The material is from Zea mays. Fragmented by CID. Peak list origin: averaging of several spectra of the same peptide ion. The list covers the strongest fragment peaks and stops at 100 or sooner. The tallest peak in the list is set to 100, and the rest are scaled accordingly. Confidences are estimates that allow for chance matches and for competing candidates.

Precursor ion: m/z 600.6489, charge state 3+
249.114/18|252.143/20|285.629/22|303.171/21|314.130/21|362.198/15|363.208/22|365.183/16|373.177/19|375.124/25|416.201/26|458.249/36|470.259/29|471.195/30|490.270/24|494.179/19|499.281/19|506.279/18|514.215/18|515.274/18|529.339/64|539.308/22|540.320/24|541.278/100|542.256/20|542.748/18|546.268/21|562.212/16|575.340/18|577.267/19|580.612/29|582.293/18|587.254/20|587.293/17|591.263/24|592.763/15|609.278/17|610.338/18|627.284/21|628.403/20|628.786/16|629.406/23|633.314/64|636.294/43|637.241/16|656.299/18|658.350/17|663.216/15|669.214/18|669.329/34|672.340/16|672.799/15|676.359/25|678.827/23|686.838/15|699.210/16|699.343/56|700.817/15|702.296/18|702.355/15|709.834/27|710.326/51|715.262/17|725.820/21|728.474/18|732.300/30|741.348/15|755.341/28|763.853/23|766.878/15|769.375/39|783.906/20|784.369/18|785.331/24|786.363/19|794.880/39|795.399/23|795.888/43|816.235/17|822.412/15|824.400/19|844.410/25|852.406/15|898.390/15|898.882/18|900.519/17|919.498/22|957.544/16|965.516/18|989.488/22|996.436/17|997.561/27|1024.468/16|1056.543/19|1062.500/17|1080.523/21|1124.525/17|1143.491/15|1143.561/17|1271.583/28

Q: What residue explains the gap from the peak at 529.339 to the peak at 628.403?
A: The residue mass of valine (V) is 99.068, which matches the gap of 99.064.

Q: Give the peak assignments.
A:
ion	m/z
y2	303.171
y6-NH3²⁺	363.208
b3	375.124
b4-NH3	471.195
y9-H2O²⁺	490.270
y9²⁺	499.281
y4	529.339
y10-NH3²⁺	541.278
b5	587.293
y5	628.403
b6	702.296
b7-H2O	785.331
y8	900.519
y9	997.561
b12	1271.583

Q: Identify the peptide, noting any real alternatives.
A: EMNLVDTPGTNVILQR
Assignment confidence: firm